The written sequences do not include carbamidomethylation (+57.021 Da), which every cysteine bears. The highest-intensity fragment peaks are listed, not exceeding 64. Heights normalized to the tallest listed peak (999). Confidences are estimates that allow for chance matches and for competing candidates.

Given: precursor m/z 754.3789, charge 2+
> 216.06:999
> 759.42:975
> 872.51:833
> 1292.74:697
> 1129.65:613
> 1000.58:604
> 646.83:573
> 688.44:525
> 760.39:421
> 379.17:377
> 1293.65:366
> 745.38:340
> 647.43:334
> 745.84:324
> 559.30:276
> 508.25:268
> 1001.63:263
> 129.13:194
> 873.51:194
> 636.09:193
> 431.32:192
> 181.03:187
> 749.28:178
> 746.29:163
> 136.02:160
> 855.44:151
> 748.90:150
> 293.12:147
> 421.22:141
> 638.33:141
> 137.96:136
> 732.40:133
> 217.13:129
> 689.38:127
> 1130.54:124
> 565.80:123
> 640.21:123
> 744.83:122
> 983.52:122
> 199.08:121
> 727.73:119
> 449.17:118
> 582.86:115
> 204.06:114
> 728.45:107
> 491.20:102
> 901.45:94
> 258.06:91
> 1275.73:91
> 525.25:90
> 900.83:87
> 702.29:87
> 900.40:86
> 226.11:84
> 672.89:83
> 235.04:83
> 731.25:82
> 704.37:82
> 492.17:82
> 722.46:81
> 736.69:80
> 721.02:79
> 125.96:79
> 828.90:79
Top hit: SQYEQLAEQNR(me)K (85%)
Molecular formula: C63H102N20O23
Calculated mass: 1506.7427 Da
Precursor error: +0.4 ppm
Explained intensity: 69%
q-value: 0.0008
Protein match: Keratin, type I cytoskeletal 10 (KRT10, P13645)
Precursor neutral mass: 1506.743 Da
Labelled peaks:
- 129.13: y1-H2O
- 136.02: imm. Y
- 199.08: b2-NH3
- 216.06: b2
- 379.17: b3
- 431.32: y3
- 491.20: b4-NH3
- 508.25: b4
- 559.30: y4
- 646.83: y10^2
- 688.44: y5
- 689.38: y5 M+1
- 732.40: b6-NH3
- 745.38: precursor-H2O^2
- 749.28: b6
- 759.42: y6
- 760.39: y6 M+1
- 855.44: y7-NH3
- 872.51: y7
- 873.51: y7 M+1
- 983.52: y8-NH3
- 1000.58: y8
- 1001.63: y8 M+1
- 1129.65: y9
- 1130.54: y9 M+1
- 1292.74: y10
- 1293.65: y10 M+1

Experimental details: Derived from Homo sapiens. Sample conditions: material: cervical cytology cells (ThinPrep liquid-based sample); method: Orbitrap Fusion, DDA. Digestion enzyme: trypsin. Fragment masses are of low resolution, good to about 0.5 m/z.